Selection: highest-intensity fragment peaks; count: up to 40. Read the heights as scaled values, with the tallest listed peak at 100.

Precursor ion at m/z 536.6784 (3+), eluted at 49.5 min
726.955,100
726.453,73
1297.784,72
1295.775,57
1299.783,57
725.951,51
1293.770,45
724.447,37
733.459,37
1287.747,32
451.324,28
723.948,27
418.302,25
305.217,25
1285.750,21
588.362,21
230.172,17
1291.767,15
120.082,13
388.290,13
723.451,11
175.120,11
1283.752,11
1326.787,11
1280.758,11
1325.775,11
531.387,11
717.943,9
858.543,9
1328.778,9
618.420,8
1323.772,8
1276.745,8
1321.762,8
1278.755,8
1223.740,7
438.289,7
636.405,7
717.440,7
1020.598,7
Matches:
1. (+304.21)-ILSTRPGQK(+304.21) (0.90)
PTMs: a TMTpro tag on the N-terminus and a TMTpro tag on K9
Calculated mass: 1607.0016 Da
From protein: Bridge-like lipid transfer protein family member 1 (Bltp1, A2AAE1)
Location: 4885-4893
Residues the ladder does not order: T4-R5, G7-Q8
Peaks accounted for: {"733.459": "y4", "451.324": "y1", "418.302": "b1", "305.217": "cleaved tag", "531.387": "b2", "858.543": "b5-NH3", "618.420": "b3", "438.289": "b5^2", "636.405": "y3"}

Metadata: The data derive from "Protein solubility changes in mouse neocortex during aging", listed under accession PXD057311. Sample from Mus musculus. Sample details: run type: fraction series; material: neocortex; fraction: basic pH fraction 30. enzyme=trypsin. How were the spectra acquired? On Orbitrap Exploris 480, using HCD.